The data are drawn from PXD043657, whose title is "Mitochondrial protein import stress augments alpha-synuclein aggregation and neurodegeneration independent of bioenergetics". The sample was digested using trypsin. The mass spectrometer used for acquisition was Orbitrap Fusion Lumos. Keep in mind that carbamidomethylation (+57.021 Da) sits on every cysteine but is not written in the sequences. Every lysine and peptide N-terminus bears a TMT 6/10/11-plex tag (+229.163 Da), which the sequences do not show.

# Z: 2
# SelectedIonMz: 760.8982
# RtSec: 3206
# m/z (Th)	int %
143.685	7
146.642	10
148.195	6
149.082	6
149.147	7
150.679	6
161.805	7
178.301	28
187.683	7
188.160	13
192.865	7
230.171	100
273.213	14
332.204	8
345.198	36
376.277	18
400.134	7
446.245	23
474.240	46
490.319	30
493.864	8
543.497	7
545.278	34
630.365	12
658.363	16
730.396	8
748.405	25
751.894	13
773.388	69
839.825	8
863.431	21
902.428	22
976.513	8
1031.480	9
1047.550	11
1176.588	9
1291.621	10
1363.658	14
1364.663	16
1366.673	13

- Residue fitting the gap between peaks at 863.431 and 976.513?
  Spacing 113.082 -> leucine or isoleucine (L/I), residue mass 113.084.

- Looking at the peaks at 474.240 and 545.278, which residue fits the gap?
  A difference of 71.038 is observed; it matches alanine (A), residue mass 71.037.

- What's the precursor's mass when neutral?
  (m/z − 1.00728) × 2 = 1519.782 Da.

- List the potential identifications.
  DEALDEENK
ID confidence: 0.99
Other candidates: none found

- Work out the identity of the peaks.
  cleaved tag = 230.171 | b1 = 345.198 | y1 = 376.277 | a2 = 446.245 | b2 = 474.240 | y2 = 490.319 | b3 = 545.278 | a4 = 630.365 | b4 = 658.363 | y4-H2O = 730.396 | y4 = 748.405 | p-H2O^2+ = 751.894 | b5 = 773.388 | y5 = 863.431 | b6 = 902.428 | y6 = 976.513 | b7 = 1031.480 | y7 = 1047.550 | y8 = 1176.588

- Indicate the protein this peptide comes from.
  Microtubule-associated protein 1A (Map1a, Q9QYR6), residues 1376 to 1384.

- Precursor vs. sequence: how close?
  Using the theoretical m/z of 760.8959, one obtains an error of +3.1 ppm.

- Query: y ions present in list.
  y1, y2, y4, y5, y6, y7 and y8.